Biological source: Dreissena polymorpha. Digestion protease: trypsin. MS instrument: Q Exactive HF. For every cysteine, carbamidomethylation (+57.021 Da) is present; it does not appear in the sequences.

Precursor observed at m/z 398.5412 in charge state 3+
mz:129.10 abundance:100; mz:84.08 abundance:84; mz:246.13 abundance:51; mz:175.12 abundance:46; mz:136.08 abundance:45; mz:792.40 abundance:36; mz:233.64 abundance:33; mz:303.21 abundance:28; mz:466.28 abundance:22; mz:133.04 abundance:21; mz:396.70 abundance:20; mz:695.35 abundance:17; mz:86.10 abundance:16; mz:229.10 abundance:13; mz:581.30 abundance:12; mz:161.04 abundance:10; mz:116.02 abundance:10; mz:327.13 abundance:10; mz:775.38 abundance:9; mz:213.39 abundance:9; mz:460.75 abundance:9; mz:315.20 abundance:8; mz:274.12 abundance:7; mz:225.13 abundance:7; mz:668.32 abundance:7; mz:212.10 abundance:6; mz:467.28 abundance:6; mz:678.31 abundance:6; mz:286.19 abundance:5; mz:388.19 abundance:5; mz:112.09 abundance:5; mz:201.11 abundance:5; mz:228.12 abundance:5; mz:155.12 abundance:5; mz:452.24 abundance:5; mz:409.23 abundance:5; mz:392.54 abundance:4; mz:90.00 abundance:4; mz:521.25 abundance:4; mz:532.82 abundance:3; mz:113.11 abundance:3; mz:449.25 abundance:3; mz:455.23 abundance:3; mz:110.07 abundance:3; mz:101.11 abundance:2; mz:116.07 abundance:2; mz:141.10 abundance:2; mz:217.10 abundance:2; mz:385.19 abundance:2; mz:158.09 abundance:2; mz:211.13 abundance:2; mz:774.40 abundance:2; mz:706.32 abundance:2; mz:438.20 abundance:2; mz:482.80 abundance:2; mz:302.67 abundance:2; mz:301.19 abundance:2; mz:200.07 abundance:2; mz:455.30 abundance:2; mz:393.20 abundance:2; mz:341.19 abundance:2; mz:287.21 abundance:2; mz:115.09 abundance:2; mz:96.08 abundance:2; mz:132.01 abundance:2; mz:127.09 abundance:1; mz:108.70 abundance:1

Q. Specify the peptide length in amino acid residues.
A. Residues: 9.

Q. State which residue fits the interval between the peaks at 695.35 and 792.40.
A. Peak-to-peak difference 97.05; matches proline (P), residue mass 97.05.

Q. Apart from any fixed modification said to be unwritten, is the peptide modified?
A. No.

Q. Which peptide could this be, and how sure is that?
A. CIKPNDYKR (0.99)

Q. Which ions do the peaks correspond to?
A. 84.08 imm K-NH3, 86.10 imm L/I, 101.11 imm K, 112.09 imm R-NH3, 133.04 a1, 136.08 imm Y, 158.09 y1-NH3, 175.12 y1, 212.10 PN internal, 225.13 y3-NH3^2, 233.64 y3^2, 246.13 a2, 274.12 b2, 286.19 y2-NH3, 303.21 y2, 327.13 PND internal, 385.19 b3-NH3, 388.19 y6-NH3^2, 392.54 p-H2O^3, 396.70 y6^2, 449.25 y3-NH3, 452.24 y7-NH3^2, 455.23 KPND internal, 460.75 y7^2, 466.28 y3, 581.30 y4, 678.31 y5-NH3, 695.35 y5, 775.38 y6-NH3, 792.40 y6

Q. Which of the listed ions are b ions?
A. b2.

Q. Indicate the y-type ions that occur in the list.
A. y1, y2, y3, y4, y5, y6 and y7.

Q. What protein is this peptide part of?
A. Uncharacterized protein (DPMN_013757, A0A9D4S3Y4), residues 256 to 264.

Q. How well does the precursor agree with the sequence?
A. Theoretical m/z 398.5414; mass error -0.4 ppm.